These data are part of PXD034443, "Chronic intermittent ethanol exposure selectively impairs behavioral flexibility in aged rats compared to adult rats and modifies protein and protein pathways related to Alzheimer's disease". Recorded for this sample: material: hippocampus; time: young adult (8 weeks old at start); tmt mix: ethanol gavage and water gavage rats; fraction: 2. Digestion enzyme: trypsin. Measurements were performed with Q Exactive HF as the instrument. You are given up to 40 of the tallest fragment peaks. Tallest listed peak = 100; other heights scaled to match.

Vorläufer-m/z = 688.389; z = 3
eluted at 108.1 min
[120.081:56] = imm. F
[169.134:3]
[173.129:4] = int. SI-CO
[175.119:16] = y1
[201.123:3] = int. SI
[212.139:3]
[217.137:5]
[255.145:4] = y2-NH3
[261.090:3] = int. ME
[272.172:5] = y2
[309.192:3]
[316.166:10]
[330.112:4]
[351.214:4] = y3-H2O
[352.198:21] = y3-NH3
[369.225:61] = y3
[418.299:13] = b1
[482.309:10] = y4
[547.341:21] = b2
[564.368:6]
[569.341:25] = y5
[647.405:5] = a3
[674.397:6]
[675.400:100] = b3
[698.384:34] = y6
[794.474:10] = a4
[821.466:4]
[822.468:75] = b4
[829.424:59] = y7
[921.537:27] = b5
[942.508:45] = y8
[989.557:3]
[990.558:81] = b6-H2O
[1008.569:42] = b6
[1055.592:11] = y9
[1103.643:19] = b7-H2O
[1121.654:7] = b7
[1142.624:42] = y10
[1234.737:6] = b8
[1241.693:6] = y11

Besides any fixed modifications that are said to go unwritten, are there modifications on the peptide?
Yes. The peptide carries the following: a TMTpro tag on the N-terminus.

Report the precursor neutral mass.
The neutral mass is 2062.145 Da, from (m/z − 1.00728) × 3.

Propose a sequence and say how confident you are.
[+304.2071]-LEQFVSILMESIPPR (prob. 99%)

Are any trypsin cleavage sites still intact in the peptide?
No missed sites.

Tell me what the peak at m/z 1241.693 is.
The ion y11 accounts for m/z 1241.693: the last 11 residues (VSILMESIPPR), charge 1+.

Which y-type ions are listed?
y1, y2, y3, y4, y5, y6, y7, y8, y9, y10 and y11.

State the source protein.
Purine nucleoside phosphorylase (Pnp, P85973), residues 271 to 285.